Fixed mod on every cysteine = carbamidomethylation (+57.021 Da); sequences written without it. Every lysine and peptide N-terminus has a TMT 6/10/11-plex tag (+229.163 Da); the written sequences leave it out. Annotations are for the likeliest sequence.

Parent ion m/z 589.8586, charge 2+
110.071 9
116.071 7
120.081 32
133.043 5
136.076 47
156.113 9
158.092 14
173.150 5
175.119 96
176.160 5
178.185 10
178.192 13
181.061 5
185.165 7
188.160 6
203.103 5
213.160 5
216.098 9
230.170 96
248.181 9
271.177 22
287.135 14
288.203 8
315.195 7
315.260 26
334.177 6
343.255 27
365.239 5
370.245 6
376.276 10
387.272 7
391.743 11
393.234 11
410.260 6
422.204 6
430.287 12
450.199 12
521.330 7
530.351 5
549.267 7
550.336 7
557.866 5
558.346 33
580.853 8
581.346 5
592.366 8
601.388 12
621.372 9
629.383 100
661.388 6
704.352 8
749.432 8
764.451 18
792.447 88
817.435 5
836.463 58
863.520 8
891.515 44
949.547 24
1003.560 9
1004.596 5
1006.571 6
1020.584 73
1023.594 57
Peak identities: 136.076: Imm-Y, 158.092: y1-NH3+, 175.119: y1+, 185.165: int VI-CO, 213.160: int VI, 216.098: int SQ, 230.170: tag ion, 271.177: y2-NH3+, 287.135: int SQA, 288.203: y2+, 315.260: a1+, 334.177: int AYV, 343.255: b1+, 370.245: y3-NH3+, 387.272: y3+, 430.287: b2+, 450.199: int SQAY, 530.351: a3+, 550.336: y4+, 558.346: b3+, 580.853: p-H2O++, 581.346: p-NH3++, 601.388: a4+, 621.372: y5+, 629.383: b4+, 749.432: y6+, 764.451: a5+, 792.447: b5+, 836.463: y7+, 863.520: a6+, 891.515: b6+, 1004.596: b7+
Match: ISQAYVIR
Certainty: almost certain, 99%
Modified residues: only the fixed ones; Chemical formula: C51[13C]4H92N13[15N]O14; Theoretical neutral mass: 1177.7022 Da; Intensity explained: 68%; Cleavages seen: 7 of 7; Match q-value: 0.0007; Measured neutral mass: 1177.703 Da

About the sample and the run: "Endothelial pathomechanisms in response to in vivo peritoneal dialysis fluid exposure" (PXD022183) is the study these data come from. The origin of the sample is Homo sapiens. The study examines how exposure to conventional glucose-based peritoneal dialysis fluid changes the proteome of peritoneal vascular endothelium. Omental arterioles were micro-dissected from biopsies of children on peritoneal dialysis and of age-matched controls with normal renal function, then compared by TMT multiplexed proteomics; a parallel in vitro endothelial cell model tested dialysis fluid with and without alanyl-glutamine. Digest: trypsin. These are HCD spectra acquired on Q Exactive.